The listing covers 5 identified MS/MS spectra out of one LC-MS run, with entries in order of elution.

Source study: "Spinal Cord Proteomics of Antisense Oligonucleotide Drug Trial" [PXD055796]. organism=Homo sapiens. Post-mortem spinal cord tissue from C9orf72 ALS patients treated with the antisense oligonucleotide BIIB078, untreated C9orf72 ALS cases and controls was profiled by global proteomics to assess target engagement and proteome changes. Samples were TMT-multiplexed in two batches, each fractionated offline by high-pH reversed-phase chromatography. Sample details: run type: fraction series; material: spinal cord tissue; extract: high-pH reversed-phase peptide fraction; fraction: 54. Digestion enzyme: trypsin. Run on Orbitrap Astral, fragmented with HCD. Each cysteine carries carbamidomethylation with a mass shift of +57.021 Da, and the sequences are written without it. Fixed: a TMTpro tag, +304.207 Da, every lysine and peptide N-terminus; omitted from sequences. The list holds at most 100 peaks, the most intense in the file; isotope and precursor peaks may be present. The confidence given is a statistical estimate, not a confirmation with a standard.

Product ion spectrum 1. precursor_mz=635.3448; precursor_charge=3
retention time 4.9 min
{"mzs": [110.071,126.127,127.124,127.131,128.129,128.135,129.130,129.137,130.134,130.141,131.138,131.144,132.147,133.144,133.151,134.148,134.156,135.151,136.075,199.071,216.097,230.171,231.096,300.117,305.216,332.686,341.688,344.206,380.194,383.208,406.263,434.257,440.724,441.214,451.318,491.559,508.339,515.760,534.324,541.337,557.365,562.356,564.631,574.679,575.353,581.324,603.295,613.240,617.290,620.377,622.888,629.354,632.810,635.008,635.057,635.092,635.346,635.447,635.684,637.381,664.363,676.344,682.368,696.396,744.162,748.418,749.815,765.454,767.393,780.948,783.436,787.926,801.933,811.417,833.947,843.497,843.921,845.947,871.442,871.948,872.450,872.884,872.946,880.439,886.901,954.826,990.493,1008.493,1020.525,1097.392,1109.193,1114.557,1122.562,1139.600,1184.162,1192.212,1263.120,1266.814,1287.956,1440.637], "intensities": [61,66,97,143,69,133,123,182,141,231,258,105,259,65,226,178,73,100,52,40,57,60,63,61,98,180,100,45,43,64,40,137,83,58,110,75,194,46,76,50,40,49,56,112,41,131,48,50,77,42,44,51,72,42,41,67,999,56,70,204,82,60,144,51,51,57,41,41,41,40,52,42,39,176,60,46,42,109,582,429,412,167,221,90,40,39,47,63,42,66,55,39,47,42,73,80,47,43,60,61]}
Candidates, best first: {"EFTESQLQEGK": "confident, 99%"}
Modified residues: only the fixed ones
Backbone bonds with an ion: 8 of 10
Species: Homo sapiens
Residues the ladder does not order: S5-L7
Fragment annotation: reporter = 126.127, reporter = 127.124, reporter = 127.131, reporter = 128.129, reporter = 128.135, reporter = 129.130, reporter = 129.137, reporter = 130.134, reporter = 130.141, reporter = 131.138, reporter = 131.144, reporter = 132.147, reporter = 133.144, reporter = 133.151, reporter = 134.148, reporter = 134.156, reporter = 135.151, cleaved tag = 305.216, a(1) = 406.263, b(1) = 434.257, y(1) = 451.318, y(2) = 508.339, b(2) = 581.324, prec-H2O+++ = 629.354, prec+++ = 635.346, prec+++ 13C = 635.684, y(3) = 637.381, b(3)-H2O = 664.363, b(3) = 682.368, y(4)-NH3 = 748.418, y(4) = 765.454, b(4) = 811.417, b(5)-H2O = 880.439, b(6)-H2O = 1008.493, b(7)-NH3 = 1122.562, b(7) = 1139.600

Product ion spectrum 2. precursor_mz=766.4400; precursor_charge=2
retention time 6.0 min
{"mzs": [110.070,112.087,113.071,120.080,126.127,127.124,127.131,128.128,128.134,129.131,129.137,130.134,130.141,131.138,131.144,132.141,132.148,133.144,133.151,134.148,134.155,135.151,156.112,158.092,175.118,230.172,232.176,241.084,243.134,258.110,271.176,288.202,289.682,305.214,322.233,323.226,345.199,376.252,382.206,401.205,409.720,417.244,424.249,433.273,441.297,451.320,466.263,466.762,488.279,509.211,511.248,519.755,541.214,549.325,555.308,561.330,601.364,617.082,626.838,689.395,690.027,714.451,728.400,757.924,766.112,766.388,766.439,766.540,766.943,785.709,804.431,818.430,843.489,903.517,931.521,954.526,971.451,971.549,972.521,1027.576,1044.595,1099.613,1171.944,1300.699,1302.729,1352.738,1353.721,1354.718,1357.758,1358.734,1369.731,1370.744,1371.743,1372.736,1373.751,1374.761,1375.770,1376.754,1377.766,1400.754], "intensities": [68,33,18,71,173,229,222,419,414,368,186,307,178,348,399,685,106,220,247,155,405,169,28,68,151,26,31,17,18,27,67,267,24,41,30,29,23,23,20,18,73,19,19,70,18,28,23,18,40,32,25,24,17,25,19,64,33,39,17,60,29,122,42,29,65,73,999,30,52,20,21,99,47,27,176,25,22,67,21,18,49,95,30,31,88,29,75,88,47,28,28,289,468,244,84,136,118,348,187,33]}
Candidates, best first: {"QQQELIAELR": "confident, 99%"}
Modified residues: only the fixed ones
Backbone bonds with an ion: 9 of 9
Residues the ladder does not order: none
Fragment annotation: immonium R-NH3 = 112.087, reporter = 126.127, reporter = 127.124, reporter = 127.131, reporter = 128.128, reporter = 128.134, reporter = 129.131, reporter = 129.137, reporter = 130.134, reporter = 130.141, reporter = 131.138, reporter = 131.144, reporter = 132.141, reporter = 132.148, reporter = 133.144, reporter = 133.151, reporter = 134.148, reporter = 134.155, reporter = 135.151, y(1)-NH3 = 158.092, y(1) = 175.118, y(2)-NH3 = 271.176, y(2) = 288.202, cleaved tag = 305.214, y(3) = 417.244, b(1) = 433.273, y(4) = 488.279, b(2) = 561.330, y(5) = 601.364, b(3) = 689.395, y(6) = 714.451, prec-NH3++ = 757.924, prec++ = 766.439, prec++ 13C = 766.943, b(4) = 818.430, y(7) = 843.489, a(5) = 903.517, b(5) = 931.521, y(8)-NH3 = 954.526, y(8) = 971.549, b(6)-NH3 = 1027.576, b(6) = 1044.595, y(9) = 1099.613, b(9) = 1357.758

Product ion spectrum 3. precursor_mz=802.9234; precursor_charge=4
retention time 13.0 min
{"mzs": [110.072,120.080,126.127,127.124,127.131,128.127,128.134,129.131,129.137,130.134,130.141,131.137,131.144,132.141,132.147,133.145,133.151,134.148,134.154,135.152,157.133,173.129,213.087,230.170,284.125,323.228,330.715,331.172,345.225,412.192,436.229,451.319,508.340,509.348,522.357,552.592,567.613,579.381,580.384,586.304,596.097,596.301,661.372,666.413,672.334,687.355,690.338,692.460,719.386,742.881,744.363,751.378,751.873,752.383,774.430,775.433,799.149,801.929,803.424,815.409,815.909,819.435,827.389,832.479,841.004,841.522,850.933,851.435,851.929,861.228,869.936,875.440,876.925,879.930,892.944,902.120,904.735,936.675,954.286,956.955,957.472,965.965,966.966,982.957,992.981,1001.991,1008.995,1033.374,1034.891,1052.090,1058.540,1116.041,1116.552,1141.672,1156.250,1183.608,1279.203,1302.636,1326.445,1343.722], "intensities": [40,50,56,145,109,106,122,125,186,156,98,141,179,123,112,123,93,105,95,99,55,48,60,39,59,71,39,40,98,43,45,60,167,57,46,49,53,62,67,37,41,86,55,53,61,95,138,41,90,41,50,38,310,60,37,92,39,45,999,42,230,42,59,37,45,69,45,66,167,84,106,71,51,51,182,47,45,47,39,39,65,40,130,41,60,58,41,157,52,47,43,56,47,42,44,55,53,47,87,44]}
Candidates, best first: {"DRPVAGEDDLEQATEALDSISLAGK": "fairly confident, 90%"}
Modified residues: only the fixed ones
Backbone bonds with an ion: 9 of 24
Species: Homo sapiens
Residues the ladder does not order: D1-A5, G6-E11, T14-E15, A16-S21
Fragment annotation: reporter = 126.127, reporter = 127.124, reporter = 127.131, reporter = 128.127, reporter = 128.134, reporter = 129.131, reporter = 129.137, reporter = 130.134, reporter = 130.141, reporter = 131.137, reporter = 131.144, reporter = 132.141, reporter = 132.147, reporter = 133.145, reporter = 133.151, reporter = 134.148, reporter = 134.154, reporter = 135.152, y(1) = 451.319, y(2) = 508.340, y(2) 13C = 509.348, y(3) = 579.381, y(4) = 692.460, b(11)++ = 751.378, b(12)++ = 815.409, b(13)++ = 850.933, b(13)++ 13C = 851.435, b(14)-NH3++ = 892.944, b(15)-H2O++ = 956.955, b(15)-NH3++ = 957.472, b(15)++ = 965.965, b(16)-NH3++ = 992.981, y(20)++ = 1183.608

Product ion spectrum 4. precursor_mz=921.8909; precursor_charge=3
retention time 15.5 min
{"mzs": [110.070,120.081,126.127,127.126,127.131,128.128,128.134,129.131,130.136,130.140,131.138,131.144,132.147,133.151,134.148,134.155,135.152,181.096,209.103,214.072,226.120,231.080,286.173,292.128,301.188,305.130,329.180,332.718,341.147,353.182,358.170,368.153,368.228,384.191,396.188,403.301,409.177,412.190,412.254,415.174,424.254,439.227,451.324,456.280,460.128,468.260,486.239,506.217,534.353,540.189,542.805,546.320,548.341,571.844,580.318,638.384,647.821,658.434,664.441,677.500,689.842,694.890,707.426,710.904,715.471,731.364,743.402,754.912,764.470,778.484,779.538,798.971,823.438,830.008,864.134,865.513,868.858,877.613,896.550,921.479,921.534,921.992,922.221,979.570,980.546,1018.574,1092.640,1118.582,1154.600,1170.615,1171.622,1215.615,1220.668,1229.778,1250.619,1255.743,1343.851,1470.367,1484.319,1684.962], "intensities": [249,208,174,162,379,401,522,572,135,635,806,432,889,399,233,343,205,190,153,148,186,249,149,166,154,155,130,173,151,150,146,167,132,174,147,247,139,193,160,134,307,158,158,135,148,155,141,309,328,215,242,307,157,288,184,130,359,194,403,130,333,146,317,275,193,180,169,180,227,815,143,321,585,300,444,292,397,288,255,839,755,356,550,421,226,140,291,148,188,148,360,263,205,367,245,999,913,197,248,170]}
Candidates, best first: {"FVLNSNITNIPQIQVTLLK": "confident, 99%"}
Modified residues: only the fixed ones
Backbone bonds with an ion: 9 of 18
Species: Homo sapiens
Residues the ladder does not order: F1-L3, T8-I10, P11-Q14, V15-T16
Fragment annotation: immonium F = 120.081, reporter = 126.127, reporter = 127.126, reporter = 127.131, reporter = 128.128, reporter = 128.134, reporter = 129.131, reporter = 130.136, reporter = 130.140, reporter = 131.138, reporter = 131.144, reporter = 132.147, reporter = 133.151, reporter = 134.148, reporter = 134.155, reporter = 135.152, y(1) = 451.324, b(3) = 664.441, y(3) = 677.500, b(4) = 778.484, b(5) = 865.513, y(5) = 877.613, b(6) = 979.570, b(7) = 1092.640, y(8)-NH3 = 1229.778, y(9) = 1343.851

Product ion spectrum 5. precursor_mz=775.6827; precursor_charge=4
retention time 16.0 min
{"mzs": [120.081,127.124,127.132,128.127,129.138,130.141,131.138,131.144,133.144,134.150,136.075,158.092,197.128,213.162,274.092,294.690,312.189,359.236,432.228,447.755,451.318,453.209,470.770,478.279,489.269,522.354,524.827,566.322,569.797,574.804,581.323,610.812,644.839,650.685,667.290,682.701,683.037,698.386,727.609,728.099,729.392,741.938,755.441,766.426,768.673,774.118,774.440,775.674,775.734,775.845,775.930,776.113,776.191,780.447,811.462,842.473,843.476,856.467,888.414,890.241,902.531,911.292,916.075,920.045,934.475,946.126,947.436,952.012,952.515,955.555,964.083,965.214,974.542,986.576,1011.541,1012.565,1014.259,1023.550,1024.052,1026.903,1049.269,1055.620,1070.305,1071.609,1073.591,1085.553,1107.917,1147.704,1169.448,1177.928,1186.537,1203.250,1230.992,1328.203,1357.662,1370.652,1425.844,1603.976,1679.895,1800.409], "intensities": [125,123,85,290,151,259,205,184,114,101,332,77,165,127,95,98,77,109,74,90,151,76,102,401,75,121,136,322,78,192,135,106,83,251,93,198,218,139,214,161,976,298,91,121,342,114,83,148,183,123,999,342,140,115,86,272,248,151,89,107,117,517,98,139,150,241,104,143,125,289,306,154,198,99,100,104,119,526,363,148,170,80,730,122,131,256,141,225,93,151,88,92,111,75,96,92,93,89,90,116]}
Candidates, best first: {"NFYIIVPPLTLNFVEHSISCK": "fairly confident, 90%"}
Modified residues: only the fixed ones
Backbone bonds with an ion: 8 of 20
Species: Homo sapiens
Residues the ladder does not order: N1-F2, P7-S17, S19-C20
Fragment annotation: immonium F = 120.081, reporter = 127.124, reporter = 127.132, reporter = 128.127, reporter = 129.138, reporter = 130.141, reporter = 131.138, reporter = 131.144, reporter = 133.144, reporter = 134.150, immonium Y = 136.075, int PLT = 312.189, y(1) = 451.318, int VEHS = 453.209, b(2) = 566.322, y(15)+++ = 682.701, y(15)+++ 13C = 683.037, y(3) = 698.386, b(3) = 729.392, y(4) = 811.462, b(4) = 842.473, b(4) 13C = 843.476, b(5) = 955.555, y(15)++ = 1023.550, y(15)++ 13C = 1024.052